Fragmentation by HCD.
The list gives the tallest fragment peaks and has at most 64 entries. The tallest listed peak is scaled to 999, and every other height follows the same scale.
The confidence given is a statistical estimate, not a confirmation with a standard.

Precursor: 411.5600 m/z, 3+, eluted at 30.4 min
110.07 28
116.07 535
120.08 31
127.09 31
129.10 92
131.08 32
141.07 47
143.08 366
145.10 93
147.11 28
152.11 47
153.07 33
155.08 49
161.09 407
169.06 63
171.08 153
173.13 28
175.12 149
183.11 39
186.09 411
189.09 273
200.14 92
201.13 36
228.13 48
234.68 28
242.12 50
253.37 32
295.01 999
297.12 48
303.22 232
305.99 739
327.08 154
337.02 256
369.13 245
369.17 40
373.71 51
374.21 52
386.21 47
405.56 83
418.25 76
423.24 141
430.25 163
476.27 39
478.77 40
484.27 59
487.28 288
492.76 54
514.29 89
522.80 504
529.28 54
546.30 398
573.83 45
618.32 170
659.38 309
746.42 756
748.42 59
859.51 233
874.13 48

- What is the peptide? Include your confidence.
  1. STANLSLQDRK - confident, 99%

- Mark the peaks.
  147.11 y1 | 303.22 y2 | 152.11 y2 2+ | 418.25 y3 | 546.30 y4 | 659.38 y5 | 746.42 y6 | 373.71 y6 2+ | 859.51 y7 | 430.25 y7 2+ | 487.28 y8 2+ | 522.80 y9 2+ | 189.09 b2 | 129.10 y1-H2O | 529.28 y4-NH3 | 478.77 y8-NH3 2+ | 514.29 y9-NH3 2+ | 171.08 b2-H2O | 242.12 b3-H2O | 161.09 a2 | 405.56 precursor-H2O 3+ | 173.13 int. LS-CO | 183.11 int. LS-H2O | 186.09 int. AN | 200.14 int. NL-CO | 201.13 int. LS | 228.13 int. NL

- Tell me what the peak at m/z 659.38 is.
  The signal at m/z 659.38 corresponds to y5, namely the last 5 residues (LQDRK), charge 1+.

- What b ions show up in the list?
  b2.